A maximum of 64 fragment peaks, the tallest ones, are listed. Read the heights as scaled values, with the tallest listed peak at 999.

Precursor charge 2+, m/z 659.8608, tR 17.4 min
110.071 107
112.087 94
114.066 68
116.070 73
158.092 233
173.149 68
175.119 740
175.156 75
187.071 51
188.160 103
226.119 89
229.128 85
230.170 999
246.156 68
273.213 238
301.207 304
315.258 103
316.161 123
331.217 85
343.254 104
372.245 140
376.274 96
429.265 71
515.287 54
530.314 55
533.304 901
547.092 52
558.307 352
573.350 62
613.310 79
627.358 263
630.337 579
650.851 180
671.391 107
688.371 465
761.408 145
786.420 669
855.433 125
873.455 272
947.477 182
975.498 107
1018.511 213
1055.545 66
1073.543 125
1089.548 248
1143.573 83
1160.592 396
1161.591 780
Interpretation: (+229.16)-AAGELDSLSAR
Match confidence: very strong
Formula: C52[13C]4H96N15[15N]O20; Error: -1.6 ppm; Matched intensity: 61%; Protein: Laminin subunit beta 3 (LAMB3, A0A8V1AFB8); Residues: 872-882; Taxon: Gallus gallus; Precursor neutral mass: 1317.707 Da
Fragment ions: 175.119 y1 | 246.156 y2 | 533.304 y5 | 761.408 y7 | 947.477 y9 | 1018.511 y10 | 301.207 b1 | 372.245 b2 | 429.265 b3 | 558.307 b4 | 671.391 b5 | 786.420 b6 | 873.455 b7 | 158.092 y1-17 | 229.128 y2-17 | 316.161 y3-17 | 515.287 y5-18 | 855.433 b7-18 | 1055.545 b9-18 | 273.213 a1 | 530.314 a4 | 650.851 prec-18^2 | 187.071 GE internal | 112.087 imm(R-17) | 230.170 cleaved tag

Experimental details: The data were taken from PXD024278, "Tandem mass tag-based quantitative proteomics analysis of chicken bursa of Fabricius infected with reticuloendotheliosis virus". Organism: Gallus gallus. Recorded for this sample: strain: specific-pathogen-free chicken; material: bursa of Fabricius; fraction: 5. Protein digestion was performed with trypsin. Run on Q Exactive Plus, fragmented with HCD.